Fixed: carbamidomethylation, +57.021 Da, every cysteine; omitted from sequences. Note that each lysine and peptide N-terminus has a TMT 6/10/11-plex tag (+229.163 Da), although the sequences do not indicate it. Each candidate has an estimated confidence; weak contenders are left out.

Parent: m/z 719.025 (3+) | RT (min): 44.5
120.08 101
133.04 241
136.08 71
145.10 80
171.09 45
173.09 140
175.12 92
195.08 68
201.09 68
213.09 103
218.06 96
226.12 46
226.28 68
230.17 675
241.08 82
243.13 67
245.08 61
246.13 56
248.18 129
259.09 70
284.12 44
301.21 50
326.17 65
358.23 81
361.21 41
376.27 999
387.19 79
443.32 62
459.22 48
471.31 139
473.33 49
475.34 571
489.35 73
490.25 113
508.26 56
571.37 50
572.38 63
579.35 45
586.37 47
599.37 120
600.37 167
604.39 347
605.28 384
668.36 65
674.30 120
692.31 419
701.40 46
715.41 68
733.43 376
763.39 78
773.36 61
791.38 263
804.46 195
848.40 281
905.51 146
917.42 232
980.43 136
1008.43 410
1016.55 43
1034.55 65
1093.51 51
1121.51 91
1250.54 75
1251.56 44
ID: MEDSVGCLETAEEVK [confident]
Chemical formula: C84[13C]8H153N19[15N]2O33S2; Explained intensity: 73%; Cleavages seen: 14 of 14; Taxon: Homo sapiens; Order not fixed by the main ion series: none
Labelled peaks: 133.04 is C(cam) immonium, 145.10 is internal-TA-CO, 173.09 is internal-TA, 201.09 is internal-AE, 218.06 is internal-GC, 230.17 is cleaved tag, 241.08 is internal-EE-H2O, 243.13 is internal-LE, 245.08 is internal-ED, 259.09 is internal-EE, 361.21 is b1, 376.27 is y1, 475.34 is y2, 490.25 is b2, 586.37 is y3-H2O, 604.39 is y3, 605.28 is b3, 674.30 is b4-H2O, 692.31 is b4, 715.41 is y4-H2O, 733.43 is y4, 773.36 is b5-H2O, 791.38 is b5, 804.46 is y5, 848.40 is b6, 905.51 is y6, 980.43 is a7, 1008.43 is b7, 1016.55 is y7-H2O, 1034.55 is y7, 1093.51 is a8, 1121.51 is b8

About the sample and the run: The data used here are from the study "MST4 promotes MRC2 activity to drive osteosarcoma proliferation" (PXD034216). The sample analysed here came from Homo sapiens. Experimental condition: strain: SaOS-2; material: osteosarcoma cells; tmt mix: MST4 overexpression and empty vector control, three replicates each. Enzyme used for proteolysis: trypsin. MS2 spectra: HCD, acquired on Orbitrap Fusion.